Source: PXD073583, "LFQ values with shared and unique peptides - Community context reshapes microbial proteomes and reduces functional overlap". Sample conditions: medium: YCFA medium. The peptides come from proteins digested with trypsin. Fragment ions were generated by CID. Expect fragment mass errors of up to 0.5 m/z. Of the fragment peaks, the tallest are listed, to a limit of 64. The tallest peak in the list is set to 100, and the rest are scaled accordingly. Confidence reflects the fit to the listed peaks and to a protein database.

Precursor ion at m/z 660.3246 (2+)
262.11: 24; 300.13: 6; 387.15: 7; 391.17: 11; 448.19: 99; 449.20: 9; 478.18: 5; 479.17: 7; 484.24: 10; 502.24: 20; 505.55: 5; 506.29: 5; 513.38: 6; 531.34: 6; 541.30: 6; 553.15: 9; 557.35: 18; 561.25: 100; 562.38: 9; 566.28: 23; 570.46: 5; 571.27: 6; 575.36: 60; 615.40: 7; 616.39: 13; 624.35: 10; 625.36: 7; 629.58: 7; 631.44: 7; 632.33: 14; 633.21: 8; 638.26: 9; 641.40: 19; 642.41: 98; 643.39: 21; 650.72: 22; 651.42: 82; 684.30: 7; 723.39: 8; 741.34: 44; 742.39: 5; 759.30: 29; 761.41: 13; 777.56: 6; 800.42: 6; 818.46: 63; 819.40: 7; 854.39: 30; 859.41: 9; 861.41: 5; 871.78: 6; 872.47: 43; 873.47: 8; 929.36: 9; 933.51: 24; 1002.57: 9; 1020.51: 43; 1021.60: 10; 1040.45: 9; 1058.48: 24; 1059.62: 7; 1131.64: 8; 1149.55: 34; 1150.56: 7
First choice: AVESDGTVLGESR - 0.99
Modifications: none; Chemical formula: C53H90N16O23; Theoretical neutral mass: 1318.6365 Da; Error: -1.4 ppm; Backbone bonds with an ion: 9 of 12; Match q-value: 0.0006; From protein: Uncharacterized protein (SAMN02745229_01928, A0A1M5Z2K8); Taxon: Butyrivibrio fibrisolvens; Neutral mass: 1318.635 Da
Peak annotations: y2 262.11, b3 300.13, b4 387.15, y3 391.17, y4 448.19, y4 13C 449.20, b5-H2O 484.24, b5 502.24, b6-H2O 541.30, y5 561.25, y5 13C 562.38, y11-H2O 2+ 566.28, y11 2+ 575.36, a7 632.33, parent-H2O 2+ 651.42, b8-H2O 741.34, b8-H2O 13C 742.39, b8 759.30, y7 761.41, y8-H2O 800.42, y8 818.46, y8 13C 819.40, b9-H2O 854.39, b9 872.47, b9 13C 873.47, b10 929.36, y9 933.51, y10-H2O 1002.57, y10 1020.51, y10 13C 1021.60, b11-H2O 1040.45, b11 1058.48, b11 13C 1059.62, y11 1149.55, y11 13C 1150.56